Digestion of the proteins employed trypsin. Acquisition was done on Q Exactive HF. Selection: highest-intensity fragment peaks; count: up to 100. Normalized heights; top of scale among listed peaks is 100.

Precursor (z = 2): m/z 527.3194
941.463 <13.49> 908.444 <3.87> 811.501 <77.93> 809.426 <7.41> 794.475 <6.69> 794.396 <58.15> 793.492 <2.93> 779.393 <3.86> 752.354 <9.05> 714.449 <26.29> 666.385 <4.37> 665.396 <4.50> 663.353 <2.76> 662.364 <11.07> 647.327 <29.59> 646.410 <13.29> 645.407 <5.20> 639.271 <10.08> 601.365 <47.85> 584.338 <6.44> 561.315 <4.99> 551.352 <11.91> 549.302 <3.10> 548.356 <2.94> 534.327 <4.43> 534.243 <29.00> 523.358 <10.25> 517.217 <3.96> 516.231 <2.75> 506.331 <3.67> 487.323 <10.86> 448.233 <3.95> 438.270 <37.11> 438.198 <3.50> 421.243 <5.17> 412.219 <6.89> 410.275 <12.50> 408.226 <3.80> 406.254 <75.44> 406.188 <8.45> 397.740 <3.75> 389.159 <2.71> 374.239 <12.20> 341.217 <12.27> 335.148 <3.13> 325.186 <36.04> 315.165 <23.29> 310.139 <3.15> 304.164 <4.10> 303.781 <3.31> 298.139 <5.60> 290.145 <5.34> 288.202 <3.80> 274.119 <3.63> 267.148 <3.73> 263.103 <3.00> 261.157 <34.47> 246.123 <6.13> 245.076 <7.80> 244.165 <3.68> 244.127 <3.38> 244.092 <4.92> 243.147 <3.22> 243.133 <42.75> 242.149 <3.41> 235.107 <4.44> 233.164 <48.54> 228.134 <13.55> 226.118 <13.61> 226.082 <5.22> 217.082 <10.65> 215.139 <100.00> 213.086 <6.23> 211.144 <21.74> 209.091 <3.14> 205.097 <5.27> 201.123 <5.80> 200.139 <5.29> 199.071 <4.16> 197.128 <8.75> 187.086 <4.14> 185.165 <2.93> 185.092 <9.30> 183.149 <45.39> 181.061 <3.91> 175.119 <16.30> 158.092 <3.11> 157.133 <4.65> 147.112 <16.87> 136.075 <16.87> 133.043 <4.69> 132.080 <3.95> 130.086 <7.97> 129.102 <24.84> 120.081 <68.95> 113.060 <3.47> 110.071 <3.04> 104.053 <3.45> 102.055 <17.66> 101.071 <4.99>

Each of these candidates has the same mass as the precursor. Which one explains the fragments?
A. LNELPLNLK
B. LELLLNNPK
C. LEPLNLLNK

The answer is LEPLNLLNK, option C. Matches (b and y ions) = 5 for A, 5 for B and 10 for C.

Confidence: 99%
Ion assignments: Imm-E 102.06, y1-H2O 129.10, y1-NH3 130.09, y1 147.11, a2 215.14, b2 243.13, y2-H2O 243.15, y2-NH3 244.13, y4 2+ 244.17, y2 261.16, internal PLN 325.19, internal LNL 341.22, y3 374.24, y7-NH3 2+ 397.74, y7 2+ 406.25, internal PLNL 438.27, y4 487.32, b5-H2O 549.30, internal PLNLL 551.35, y5-NH3 584.34, y5 601.37, internal PLNLLN 665.40, y6 714.45, y7-NH3 794.48, y7 811.50